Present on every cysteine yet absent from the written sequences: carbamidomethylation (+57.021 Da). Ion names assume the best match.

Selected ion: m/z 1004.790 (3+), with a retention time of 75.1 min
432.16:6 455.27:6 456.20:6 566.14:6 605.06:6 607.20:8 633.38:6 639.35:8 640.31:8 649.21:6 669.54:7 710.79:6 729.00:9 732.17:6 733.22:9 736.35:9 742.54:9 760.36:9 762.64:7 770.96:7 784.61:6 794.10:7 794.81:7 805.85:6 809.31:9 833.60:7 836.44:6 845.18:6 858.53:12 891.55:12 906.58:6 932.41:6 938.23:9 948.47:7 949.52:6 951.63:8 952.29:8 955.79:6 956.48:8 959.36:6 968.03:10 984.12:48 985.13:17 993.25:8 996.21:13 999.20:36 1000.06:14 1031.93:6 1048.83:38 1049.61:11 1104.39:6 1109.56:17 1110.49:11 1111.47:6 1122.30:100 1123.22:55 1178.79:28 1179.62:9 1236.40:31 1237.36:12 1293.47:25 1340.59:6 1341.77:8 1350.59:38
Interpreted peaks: 432.16 y4 | 639.35 b6-18 | 640.31 b6-17 | 742.54 y20-18(3+) or a7 | 809.31 b15-18(2+) | 891.55 y16(2+) | 948.47 y17(2+) | 984.12 y18(2+) | 999.20 parent-18(3+) | 1048.83 y19(2+) | 1122.30 y20(2+) | 1178.79 y21(2+) | 1236.40 y22(2+) | 1293.47 y23(2+)
Peptide call: LSLNNDIFEANSDSDQQSETKEDTSPK
Conf.: 90%
PTMs: none
Calculated monoisotopic mass: 3011.3480 Da
Intensity explained: 43%
Bonds covered: 9 of 26
Taxon: Homo sapiens

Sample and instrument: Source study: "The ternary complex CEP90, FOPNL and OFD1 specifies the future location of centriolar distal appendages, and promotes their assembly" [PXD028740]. Sample origin: Homo sapiens. Experimental condition: strain: HEK293 Flp-In T-REx; material: centrosome-nucleus complexes; extract: streptavidin pull-down (BioID). Cleaved with trypsin. The peptide ions were fragmented by CID; the mass spectrometer was Orbitrap Fusion. Fragment masses are of low resolution, good to about 0.5 m/z.